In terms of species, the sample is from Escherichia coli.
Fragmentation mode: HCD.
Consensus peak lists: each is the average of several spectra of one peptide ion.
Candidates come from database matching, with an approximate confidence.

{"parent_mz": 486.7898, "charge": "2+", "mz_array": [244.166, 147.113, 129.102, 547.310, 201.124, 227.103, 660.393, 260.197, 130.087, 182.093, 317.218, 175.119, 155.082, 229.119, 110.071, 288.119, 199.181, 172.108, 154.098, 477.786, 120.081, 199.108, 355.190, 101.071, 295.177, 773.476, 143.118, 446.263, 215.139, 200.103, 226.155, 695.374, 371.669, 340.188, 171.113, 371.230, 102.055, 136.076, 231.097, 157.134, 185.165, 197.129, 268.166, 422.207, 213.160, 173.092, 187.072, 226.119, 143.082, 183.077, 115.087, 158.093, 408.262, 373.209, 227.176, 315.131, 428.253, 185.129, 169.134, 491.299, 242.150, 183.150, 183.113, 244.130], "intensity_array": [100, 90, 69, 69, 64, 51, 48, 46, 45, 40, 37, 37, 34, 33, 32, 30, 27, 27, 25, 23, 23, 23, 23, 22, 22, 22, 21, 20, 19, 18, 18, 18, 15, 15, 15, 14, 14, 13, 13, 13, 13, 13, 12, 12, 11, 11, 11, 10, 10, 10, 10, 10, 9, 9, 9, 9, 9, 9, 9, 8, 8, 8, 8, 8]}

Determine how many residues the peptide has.
9 amino acid residues.

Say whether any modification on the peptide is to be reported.
No reportable modification.

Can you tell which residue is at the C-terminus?
That is lysine (K).

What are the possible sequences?
QAIITEGLK
Posterior probability: 0.99

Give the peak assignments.
101.071: a1, 102.055: imm. E, 129.102: y1-H2O, 130.087: y1-NH3, 147.113: y1, 172.108: a2, 182.093: b2-H2O, 183.077: b2-NH3, 200.103: b2, 260.197: y2, 288.119: TEG internal, 295.177: b3-H2O, 317.218: y3, 408.262: b4-H2O, 428.253: y4-H2O, 446.263: y4, 477.786: precursor-H2O++, 547.310: y5, 660.393: y6, 695.374: b7-H2O, 773.476: y7

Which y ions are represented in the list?
y1, y2, y3, y4, y5, y6 and y7.

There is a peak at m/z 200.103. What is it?
You are looking at b2 at m/z 200.103, which corresponds to the first 2 residues (QA), charge 1+.

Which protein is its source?
Chaperonin GroEL (groEL, P0A6F5), residues 97 to 105.

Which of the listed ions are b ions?
b2.